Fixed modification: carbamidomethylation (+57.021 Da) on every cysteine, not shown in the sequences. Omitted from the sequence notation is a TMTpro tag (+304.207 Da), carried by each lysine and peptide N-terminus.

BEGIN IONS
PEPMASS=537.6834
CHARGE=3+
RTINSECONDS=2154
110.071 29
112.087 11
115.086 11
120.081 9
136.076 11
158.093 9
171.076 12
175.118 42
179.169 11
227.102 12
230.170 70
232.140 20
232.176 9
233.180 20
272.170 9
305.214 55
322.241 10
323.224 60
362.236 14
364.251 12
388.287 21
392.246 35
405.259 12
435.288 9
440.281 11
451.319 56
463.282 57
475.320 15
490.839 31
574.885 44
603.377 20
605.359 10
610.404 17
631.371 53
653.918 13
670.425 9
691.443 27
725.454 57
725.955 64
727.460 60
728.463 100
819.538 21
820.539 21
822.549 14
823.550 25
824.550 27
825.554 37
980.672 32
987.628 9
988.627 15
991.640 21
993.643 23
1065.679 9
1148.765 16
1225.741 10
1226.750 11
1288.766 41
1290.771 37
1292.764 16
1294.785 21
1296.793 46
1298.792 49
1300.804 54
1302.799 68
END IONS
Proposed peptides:
- SAPAPKK, good
Modifications: only the fixed ones
Formula: C55[13C]21H130N12[15N]6O18
Matched intensity: 25%
Backbone bonds with an ion: 4 of 6
Measured neutral mass: 1610.028 Da
Stretches of unproven order: P3-A4, P5-K6
Marked peaks:
| m/z | ion |
|---|---|
| 451.319 | y1 |
| 980.672 | y3 |
| 490.839 | y3^2 |
| 1148.765 | y5 |
| 574.885 | y5^2 |
| 610.404 | y6^2 |
| 392.246 | b1 |
| 463.282 | b2 |
| 631.371 | b4 |
| 364.251 | a1 |
| 435.288 | a2 |
| 603.377 | a4 |
| 305.214 | tag ion |

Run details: The sample derives from Homo sapiens. The peptides result from digestion with trypsin. Acquisition: HCD on Orbitrap Exploris 480.